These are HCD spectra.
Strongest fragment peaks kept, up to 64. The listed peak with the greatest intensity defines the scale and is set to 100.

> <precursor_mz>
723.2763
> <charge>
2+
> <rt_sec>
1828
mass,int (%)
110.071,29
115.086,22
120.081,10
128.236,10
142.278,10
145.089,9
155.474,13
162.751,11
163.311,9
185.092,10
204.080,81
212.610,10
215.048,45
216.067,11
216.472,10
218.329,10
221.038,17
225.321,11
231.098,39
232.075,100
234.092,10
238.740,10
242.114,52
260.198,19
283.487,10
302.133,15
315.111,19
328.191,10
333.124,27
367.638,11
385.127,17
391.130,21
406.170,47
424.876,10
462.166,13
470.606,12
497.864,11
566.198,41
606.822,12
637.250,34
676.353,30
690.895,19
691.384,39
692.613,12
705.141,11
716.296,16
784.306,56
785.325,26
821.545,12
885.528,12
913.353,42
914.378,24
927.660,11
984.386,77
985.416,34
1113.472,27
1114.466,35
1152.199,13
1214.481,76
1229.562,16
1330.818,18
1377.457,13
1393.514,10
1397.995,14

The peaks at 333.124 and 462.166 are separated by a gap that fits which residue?
The match is glutamate (E): gap 129.042, residue mass 129.043.

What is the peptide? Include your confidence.
AC(cam)TEAEFAC(cam)HSY
Conf.: very high, 99%

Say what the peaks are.
Imm-H (110.071); Imm-F (120.081); a2 (204.080); int. TE (231.098); b2 (232.075); int. TEA (302.133); b3-18 (315.111); b3 (333.124); int. C(cam)HS (385.127); int. C(cam)TE (391.130); y3 (406.170); b4 (462.166); y4 (566.198); y5 (637.250); y6 (784.306); y7 (913.353); y8 (984.386); y10 (1214.481)

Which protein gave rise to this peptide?
Basement membrane-specific heparan sulfate proteoglycan core protein (HSPG2, P98160), residues 198 to 209.

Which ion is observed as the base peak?
m/z 232.075 corresponds to b2, i.e. the first 2 residues (AC), charge 1+.